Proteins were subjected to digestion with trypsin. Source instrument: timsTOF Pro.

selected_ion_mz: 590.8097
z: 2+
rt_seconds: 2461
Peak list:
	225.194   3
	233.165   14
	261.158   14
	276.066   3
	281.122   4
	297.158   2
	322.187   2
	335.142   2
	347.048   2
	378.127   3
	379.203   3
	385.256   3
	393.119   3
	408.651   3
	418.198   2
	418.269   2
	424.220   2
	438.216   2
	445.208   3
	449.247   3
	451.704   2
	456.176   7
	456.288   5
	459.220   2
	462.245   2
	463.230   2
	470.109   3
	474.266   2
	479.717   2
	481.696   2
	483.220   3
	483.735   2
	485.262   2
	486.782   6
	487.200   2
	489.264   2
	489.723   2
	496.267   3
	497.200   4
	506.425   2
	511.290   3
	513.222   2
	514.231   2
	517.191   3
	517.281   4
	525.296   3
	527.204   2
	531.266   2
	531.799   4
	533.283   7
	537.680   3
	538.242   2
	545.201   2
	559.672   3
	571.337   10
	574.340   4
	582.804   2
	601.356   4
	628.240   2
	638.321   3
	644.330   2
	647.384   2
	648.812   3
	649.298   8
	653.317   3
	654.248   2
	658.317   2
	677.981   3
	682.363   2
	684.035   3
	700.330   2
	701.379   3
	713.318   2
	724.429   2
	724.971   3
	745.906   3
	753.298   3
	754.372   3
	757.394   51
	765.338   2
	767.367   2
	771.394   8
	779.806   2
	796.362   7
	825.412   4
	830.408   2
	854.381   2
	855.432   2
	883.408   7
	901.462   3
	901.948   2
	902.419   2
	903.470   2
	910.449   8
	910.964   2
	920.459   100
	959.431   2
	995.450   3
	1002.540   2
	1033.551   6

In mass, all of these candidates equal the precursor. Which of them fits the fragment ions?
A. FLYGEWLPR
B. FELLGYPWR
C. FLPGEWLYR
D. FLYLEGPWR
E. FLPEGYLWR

A: FLYGEWLPR. Match counts for b and y ions: 10 for A, 2 for B, 4 for C, 7 for D and 4 for E.

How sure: 99%
Peak annotations: 233.165 -> a2, 261.158 -> b2, 379.203 -> y6++, 385.256 -> y3, 424.220 -> b3, 463.230 -> b4-H2O, 517.281 -> y8++, 571.337 -> y4, 682.363 -> y5-H2O, 757.394 -> y6, 796.362 -> b6, 920.459 -> y7, 1033.551 -> y8